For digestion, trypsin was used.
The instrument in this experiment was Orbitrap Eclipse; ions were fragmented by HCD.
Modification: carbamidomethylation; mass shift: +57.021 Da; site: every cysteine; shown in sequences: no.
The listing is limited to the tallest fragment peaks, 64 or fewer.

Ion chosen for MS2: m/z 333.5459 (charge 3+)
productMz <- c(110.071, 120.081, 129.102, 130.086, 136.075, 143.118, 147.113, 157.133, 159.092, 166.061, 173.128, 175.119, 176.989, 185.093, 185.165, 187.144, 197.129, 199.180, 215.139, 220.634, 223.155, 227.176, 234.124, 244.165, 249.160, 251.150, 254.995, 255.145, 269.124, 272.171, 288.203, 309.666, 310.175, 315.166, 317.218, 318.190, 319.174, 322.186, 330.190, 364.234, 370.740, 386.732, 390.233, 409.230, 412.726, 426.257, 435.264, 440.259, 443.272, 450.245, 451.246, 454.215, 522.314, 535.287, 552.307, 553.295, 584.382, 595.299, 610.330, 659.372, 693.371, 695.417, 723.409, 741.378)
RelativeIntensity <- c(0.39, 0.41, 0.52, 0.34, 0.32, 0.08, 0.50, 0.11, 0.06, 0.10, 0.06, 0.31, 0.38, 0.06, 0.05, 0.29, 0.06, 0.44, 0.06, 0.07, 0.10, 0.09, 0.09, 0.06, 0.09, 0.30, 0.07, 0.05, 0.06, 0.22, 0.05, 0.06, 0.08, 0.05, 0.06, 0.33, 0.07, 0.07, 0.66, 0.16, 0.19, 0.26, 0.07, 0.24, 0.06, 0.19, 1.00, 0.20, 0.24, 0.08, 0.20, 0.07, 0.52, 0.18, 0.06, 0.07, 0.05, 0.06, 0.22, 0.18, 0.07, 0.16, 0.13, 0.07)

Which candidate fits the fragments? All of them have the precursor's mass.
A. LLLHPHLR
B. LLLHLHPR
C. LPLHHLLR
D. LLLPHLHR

B - LLLHLHPR.

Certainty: 99%
Annotated peaks: 175.119 y1, 272.171 y2, 409.230 y3, 522.314 y4, 659.372 y5, 330.190 y5 2+, 386.732 y6 2+, 443.272 y7 2+, 227.176 b2, 364.234 b6 2+, 255.145 y2-NH3, 199.180 a2, 110.071 immonium H